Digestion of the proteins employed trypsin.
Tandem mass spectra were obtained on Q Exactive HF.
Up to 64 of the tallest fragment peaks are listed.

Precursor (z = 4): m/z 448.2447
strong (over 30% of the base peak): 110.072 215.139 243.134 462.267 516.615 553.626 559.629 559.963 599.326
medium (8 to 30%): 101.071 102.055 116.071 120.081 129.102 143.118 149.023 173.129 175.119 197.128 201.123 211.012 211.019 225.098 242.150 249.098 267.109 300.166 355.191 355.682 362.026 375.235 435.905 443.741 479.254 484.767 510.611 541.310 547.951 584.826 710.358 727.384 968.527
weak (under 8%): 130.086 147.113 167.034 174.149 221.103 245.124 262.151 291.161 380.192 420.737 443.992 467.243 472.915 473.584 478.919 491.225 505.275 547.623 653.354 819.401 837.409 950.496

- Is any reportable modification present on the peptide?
  No, none.

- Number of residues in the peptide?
  Peptide length = 16 residues.

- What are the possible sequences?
  IELEHSIGAIQHSLSR 0.99

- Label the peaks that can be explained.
  - y1+, 175.119
- y2+, 262.151
- y3+, 375.235
- y4+, 462.267
- y5+, 599.326
- y5++, 300.166
- y6+, 727.384
- y7++, 420.737
- y9+, 968.527
- y9++, 484.767
- y10++, 541.310
- y11++, 584.826
- y12++, 653.354
- y12+++, 435.905
- y13+++, 478.919
- y14+++, 516.615
- y15+++, 559.629
- b2+, 243.134
- b9+, 950.496
- y2-NH3+, 245.124
- y5-H2O++, 291.161
- y6-NH3+, 710.358
- y6-H2O++, 355.191
- y6-NH3++, 355.682
- a2+, 215.139
- precursor-H2O++++, 443.741
- precursor-NH3++++, 443.992
- internal SI-CO, 173.129
- internal SI, 201.123
- internal HS, 225.098
- internal IQ, 242.150
- internal EH-H2O, 249.098
- internal EH, 267.109
- internal LEH, 380.192
- imm Q, 101.071
- imm E, 102.055
- imm H, 110.072
- y13+++ M+1, 479.254
- y15+++ M+1, 559.963

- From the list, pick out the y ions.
  y1, y2, y3, y4, y5, y6, y7, y9, y10, y11, y12, y13, y14 and y15.

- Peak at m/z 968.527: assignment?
  The ion y9+ accounts for m/z 968.527: the last 9 residues (GAIQHSLSR), charge 1+.

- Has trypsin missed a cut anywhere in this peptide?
  It has none.